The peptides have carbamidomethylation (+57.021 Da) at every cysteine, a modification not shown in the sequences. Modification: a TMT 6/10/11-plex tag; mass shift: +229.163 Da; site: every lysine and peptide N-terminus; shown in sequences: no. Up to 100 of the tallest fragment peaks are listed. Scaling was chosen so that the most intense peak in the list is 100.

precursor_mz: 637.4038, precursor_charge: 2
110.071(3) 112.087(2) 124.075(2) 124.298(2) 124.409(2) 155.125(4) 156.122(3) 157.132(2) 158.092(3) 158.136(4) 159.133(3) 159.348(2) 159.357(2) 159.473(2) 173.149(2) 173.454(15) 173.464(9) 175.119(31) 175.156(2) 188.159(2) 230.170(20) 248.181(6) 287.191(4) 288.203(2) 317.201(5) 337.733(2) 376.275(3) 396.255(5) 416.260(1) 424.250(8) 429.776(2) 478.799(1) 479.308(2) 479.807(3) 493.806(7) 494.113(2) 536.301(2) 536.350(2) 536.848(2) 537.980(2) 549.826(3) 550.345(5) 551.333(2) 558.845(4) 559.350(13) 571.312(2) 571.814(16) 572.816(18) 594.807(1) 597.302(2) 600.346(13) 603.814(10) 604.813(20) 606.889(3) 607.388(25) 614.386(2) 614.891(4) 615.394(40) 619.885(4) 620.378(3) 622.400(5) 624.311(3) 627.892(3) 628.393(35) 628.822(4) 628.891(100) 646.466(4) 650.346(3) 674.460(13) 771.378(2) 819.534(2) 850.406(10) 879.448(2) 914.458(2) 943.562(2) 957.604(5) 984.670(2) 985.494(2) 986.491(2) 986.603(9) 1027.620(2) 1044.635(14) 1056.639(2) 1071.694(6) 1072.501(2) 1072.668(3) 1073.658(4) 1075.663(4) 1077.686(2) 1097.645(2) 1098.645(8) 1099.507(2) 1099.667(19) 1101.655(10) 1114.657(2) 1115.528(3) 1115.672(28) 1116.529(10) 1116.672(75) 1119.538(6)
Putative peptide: SKPSQIR 80%
Assignments:
175.12 → y1
288.20 → y2
416.26 → y3
600.35 → y5
957.60 → y6
479.31 → y6++
317.20 → b1
674.46 → b2
429.78 → b4++
986.60 → b5
493.81 → b5++
550.35 → b6++
158.09 → y1-NH3
646.47 → a2
628.39 → precursor-H2O++
628.89 → precursor-NH3++
112.09 → imm R-NH3
230.17 → cleaved tag
Probable co-eluting peptide: GHPEFSTNR (2+, m/z 637.33): b2 424.25, y5 624.31, b4 650.35, y7 850.41, b7 985.49

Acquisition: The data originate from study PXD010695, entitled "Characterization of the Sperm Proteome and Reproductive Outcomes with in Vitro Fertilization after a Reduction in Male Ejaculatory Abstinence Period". The sample analysed here came from Homo sapiens. Cleaved with trypsin. The mass spectrometer used was Orbitrap Fusion, with HCD as the fragmentation method.